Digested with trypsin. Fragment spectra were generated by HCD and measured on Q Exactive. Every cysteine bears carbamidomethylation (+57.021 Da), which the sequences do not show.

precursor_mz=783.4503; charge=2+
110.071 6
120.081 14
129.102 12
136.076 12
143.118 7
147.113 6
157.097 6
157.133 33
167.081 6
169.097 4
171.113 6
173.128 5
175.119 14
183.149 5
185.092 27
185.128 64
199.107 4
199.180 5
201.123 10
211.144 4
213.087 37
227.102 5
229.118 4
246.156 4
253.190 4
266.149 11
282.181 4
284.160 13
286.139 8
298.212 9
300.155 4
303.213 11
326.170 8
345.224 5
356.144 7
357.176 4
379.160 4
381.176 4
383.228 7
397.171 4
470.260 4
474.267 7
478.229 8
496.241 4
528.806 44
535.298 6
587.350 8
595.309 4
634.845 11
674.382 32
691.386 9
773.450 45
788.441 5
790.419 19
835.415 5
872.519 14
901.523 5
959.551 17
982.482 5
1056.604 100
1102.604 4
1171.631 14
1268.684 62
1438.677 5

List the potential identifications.
ALLPDPSVVSIEVAR (99%)

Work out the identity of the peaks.
int. VA-CO	143.118
int. PS-CO	157.097
a2	157.133
int. PS-H2O	167.081
int. VA	171.113
int. SI-CO	173.128
y1	175.119
int. LP-CO	183.149
int. PS	185.092
b2	185.128
int. SI	201.123
int. LP	211.144
int. PD	213.087
int. EV	229.118
y2	246.156
int. PSV-H2O	266.149
int. PSV	284.160
b3	298.212
int. EVA	300.155
int. LPD	326.170
y3	345.224
int. PSVV	383.228
int. PDPS	397.171
int. PSVVS	470.260
y4	474.267
int. PDPSV	496.241
y10++	528.806
y5	587.350
int. PDPSVV	595.309
y12++	634.845
y6	674.382
y13++	691.386
y7	773.450
y8	872.519
y9	959.551
y10	1056.604
y11	1171.631
y12	1268.684

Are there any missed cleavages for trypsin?
Missed sites: 0.

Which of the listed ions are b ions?
b2 and b3.